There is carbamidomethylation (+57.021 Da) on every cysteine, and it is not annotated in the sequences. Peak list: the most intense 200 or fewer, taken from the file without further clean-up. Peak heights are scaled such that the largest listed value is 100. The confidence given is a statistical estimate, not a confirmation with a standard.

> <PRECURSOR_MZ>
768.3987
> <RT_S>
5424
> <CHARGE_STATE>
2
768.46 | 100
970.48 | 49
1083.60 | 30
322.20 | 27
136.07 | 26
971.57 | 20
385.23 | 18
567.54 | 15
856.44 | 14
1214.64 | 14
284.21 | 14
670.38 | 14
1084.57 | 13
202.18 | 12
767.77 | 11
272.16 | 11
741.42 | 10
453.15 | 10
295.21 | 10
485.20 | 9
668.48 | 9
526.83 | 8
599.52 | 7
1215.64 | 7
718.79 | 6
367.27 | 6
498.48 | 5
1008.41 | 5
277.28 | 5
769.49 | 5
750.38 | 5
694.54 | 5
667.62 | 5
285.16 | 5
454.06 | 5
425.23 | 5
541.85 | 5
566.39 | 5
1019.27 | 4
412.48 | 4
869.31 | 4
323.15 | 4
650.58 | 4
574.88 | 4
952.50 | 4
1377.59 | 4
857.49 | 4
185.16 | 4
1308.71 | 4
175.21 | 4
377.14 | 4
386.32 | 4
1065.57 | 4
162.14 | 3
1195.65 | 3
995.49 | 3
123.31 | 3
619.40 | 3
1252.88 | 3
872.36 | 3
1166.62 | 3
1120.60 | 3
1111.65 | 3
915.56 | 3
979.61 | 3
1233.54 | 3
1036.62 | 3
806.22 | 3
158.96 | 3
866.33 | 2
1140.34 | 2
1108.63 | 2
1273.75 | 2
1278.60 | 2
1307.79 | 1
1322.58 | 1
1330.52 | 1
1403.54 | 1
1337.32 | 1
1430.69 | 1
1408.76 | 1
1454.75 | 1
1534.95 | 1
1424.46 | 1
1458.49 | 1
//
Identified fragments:
* 136.07 = immonium Y
* 158.96 = b2
* 175.21 = y1
* 272.16 = y2
* 322.20 = b3
* 367.27 = y3-H2O
* 385.23 = y3
* 386.32 = y3 isotope
* 425.23 = a4
* 453.15 = b4
* 498.48 = y4
* 566.39 = b5
* 670.38 = y6
* 741.42 = y7
* 856.44 = y8
* 857.49 = y8 isotope
* 866.33 = b8
* 952.50 = y9-H2O
* 970.48 = y9
* 971.57 = y9 isotope
* 1065.57 = y10-H2O
* 1083.60 = y10
* 1084.57 = y10 isotope
* 1214.64 = y11
* 1215.64 = y11 isotope
* 1377.59 = y12
* 1430.69 = y13-H2O
Assignment: SAYMINDAATILPR (very high)
Molecular formula: C67H110N18O21S
Intensity explained: 48%
Neutral mass: 1534.783 Da
Order taken from the database: S1-A2, A9-T10

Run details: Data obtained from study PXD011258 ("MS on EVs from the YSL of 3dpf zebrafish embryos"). The sample was sourced from Danio rerio. Recorded for this sample: material: extracellular vesicles. Digest: trypsin. The mass spectrometer used was LTQ Orbitrap, with HCD as the fragmentation method. Fragment masses are of low resolution, good to about 0.5 m/z.